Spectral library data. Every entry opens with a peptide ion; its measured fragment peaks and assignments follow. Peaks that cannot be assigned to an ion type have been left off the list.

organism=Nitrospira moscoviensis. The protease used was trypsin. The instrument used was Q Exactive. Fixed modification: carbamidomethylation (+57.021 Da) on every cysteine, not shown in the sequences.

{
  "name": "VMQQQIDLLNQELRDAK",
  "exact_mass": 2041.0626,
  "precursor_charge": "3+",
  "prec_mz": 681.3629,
  "peakList": [[147.113, 417, "y1"], [200.140, 119, "y2-H2O"], [201.124, 188, "y2-NH3"], [203.122, 1000, "a2"], [218.151, 546, "y2"], [231.116, 223, "b2"], [342.204, 129, "internal-IDL"], [357.178, 129, "internal-QID"], [489.282, 162, "y4"], [602.365, 226, "y5"], [657.858, 193, "y11^2+"], [714.393, 143, "y12^2+"], [731.410, 239, "y6"], [833.950, 205, "y14-NH3^2+"], [842.454, 117, "y14^2+"], [859.467, 213, "y7"], [897.982, 125, "y15-NH3^2+"], [956.479, 171, "b8"], [973.510, 569, "y8"], [1086.594, 335, "y9"], [1199.671, 227, "y10"], [1314.703, 288, "y11"], [1427.780, 124, "y12"]]
}
Chance of being right: 99%

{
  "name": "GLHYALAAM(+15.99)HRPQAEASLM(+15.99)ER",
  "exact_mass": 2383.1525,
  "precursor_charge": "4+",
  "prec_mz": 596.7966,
  "peakList": [[171.113, 221, "b2"], [175.120, 637, "y1"], [290.162, 535, "b3-H2O"], [304.163, 162, "y2"], [308.172, 1000, "b3"], [387.200, 335, "y3-CH4SO"], [451.198, 443, "y3"], [485.250, 113, "internal-LHYA"], [500.287, 293, "y4-CH4SO"], [542.276, 365, "b5"], [587.317, 493, "y5-CH4SO"], [651.306, 426, "y5"], [652.325, 212, "y11^2+"], [655.367, 421, "b6"], [658.354, 524, "y6-CH4SO"], [688.860, 257, "y12-CH4SO^2+"], [720.859, 171, "y12^2+"], [722.354, 376, "y6"], [726.391, 317, "b7"], [787.400, 248, "y7-CH4SO"], [797.433, 263, "b8"]]
}
Chance of being right: 99%

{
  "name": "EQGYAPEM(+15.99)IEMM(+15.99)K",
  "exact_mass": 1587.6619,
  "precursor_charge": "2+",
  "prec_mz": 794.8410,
  "peakList": [[129.103, 453, "y1-H2O"], [130.086, 94, "y1-NH3"], [136.076, 1000, "immonium Y"], [147.113, 153, "y1"], [240.098, 350, "b2-H2O"], [258.110, 120, "b2"], [294.148, 73, "y2"], [297.120, 574, "b3-H2O"], [315.133, 145, "b3"], [349.153, 81, "internal-QGY"], [374.139, 141, "internal-PEM(+15.99)"], [425.192, 94, "y3"], [460.184, 107, "b4-H2O"], [490.237, 90, "y4-CH4SO"], [531.222, 66, "b5-H2O"], [554.240, 88, "y4"], [616.270, 104, "internal-PEM(+15.99)IE"], [750.353, 94, "y6-CH4SO"], [814.345, 79, "y6"], [976.449, 410, "y8-CH4SO"], [1040.453, 182, "y8"], [1267.576, 93, "y11-CH4SO"]]
}
Chance of being right: 90%
Alternative assignments: EQGYAPEM(+15.99)IEM(+15.99)MK (10%)

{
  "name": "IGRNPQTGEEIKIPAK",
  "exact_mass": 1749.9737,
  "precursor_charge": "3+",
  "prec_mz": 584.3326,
  "peakList": [[129.103, 918, "y1-H2O"], [130.087, 366, "y1-NH3"], [141.103, 65, "internal-PA-CO"], [147.113, 391, "y1"], [159.077, 92, "internal-TG"], [169.098, 100, "internal-PA"], [187.072, 119, "internal-GE"], [218.150, 204, "y2"], [226.119, 64, "internal-PQ"], [242.186, 122, "internal-IK"], [259.094, 47, "internal-EE"], [261.146, 65, "b5-NH3^2+"], [288.119, 48, "internal-TGE"], [297.193, 133, "y3-H2O"], [315.203, 1000, "y3"], [316.115, 114, "internal-GEE"], [327.215, 99, "b3"], [333.689, 62, "b6^2+"], [375.208, 43, "b7-H2O^2+"], [410.278, 45, "y4-H2O"], [413.266, 64, "a4"], [417.163, 62, "internal-TGEE"], [424.232, 45, "b4-NH3"], [428.288, 206, "y4"], [429.199, 72, "internal-GEEI"], [441.258, 342, "b4"], [484.311, 76, "internal-EIKI"], [541.763, 50, "b10^2+"], [556.388, 133, "y5"], [638.379, 77, "a6"], [666.369, 246, "b6"], [669.469, 100, "y6"], [718.897, 51, "b13^2+"], [767.418, 57, "b7"], [798.509, 88, "y7"], [824.439, 68, "b8"], [925.488, 42, "a9"], [953.486, 102, "b9"], [984.581, 67, "y9"], [1054.535, 44, "a10"], [1065.500, 49, "b10-NH3"], [1082.527, 201, "b10"], [1085.623, 62, "y10"], [1195.610, 137, "b11"], [1323.708, 44, "b12"]]
}
Chance of being right: 99%

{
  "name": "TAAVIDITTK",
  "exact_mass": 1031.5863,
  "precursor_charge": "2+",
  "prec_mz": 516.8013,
  "peakList": [[72.082, 366, "immonium V"], [74.061, 224, "a1"], [84.082, 193, "immonium K-NH3"], [86.097, 475, "immonium L/I"], [129.103, 464, "y1-H2O"], [130.087, 86, "y1-NH3"], [143.118, 309, "internal-AV-CO"], [145.097, 1000, "a2"], [147.113, 145, "y1"], [171.113, 167, "internal-AV"], [173.092, 766, "b2"], [197.129, 29, "internal-IT-H2O"], [201.124, 83, "internal-ID-CO"], [215.139, 67, "internal-IT"], [226.119, 42, "b3-H2O"], [229.119, 90, "internal-ID"], [230.151, 35, "y2-H2O"], [242.151, 26, "internal-AAV"], [244.129, 353, "b3"], [248.161, 117, "y2"], [284.195, 24, "internal-AVI"], [312.156, 36, "internal-DIT-H2O"], [328.188, 66, "internal-VID"], [330.167, 27, "internal-DIT"], [349.209, 179, "y3"], [399.226, 113, "internal-AVID"], [462.292, 106, "y4"], [577.321, 124, "y5"], [690.405, 220, "y6"], [789.472, 78, "y7"], [860.514, 111, "y8"]]
}
Chance of being right: 99%

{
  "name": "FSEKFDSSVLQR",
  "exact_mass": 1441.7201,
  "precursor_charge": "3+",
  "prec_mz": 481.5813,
  "peakList": [[101.072, 51, "immonium Q"], [102.056, 37, "immonium E"], [120.081, 1000, "immonium F"], [158.093, 33, "y1-NH3"], [175.120, 221, "y1"], [207.113, 66, "a2"], [235.108, 35, "b2"], [286.150, 45, "y2-NH3"], [303.178, 89, "y2"], [416.263, 211, "y3"], [515.333, 70, "y4"], [602.367, 61, "y5"], [689.394, 72, "y6"], [804.422, 79, "y7"], [951.496, 78, "y8"]]
}
Chance of being right: 99%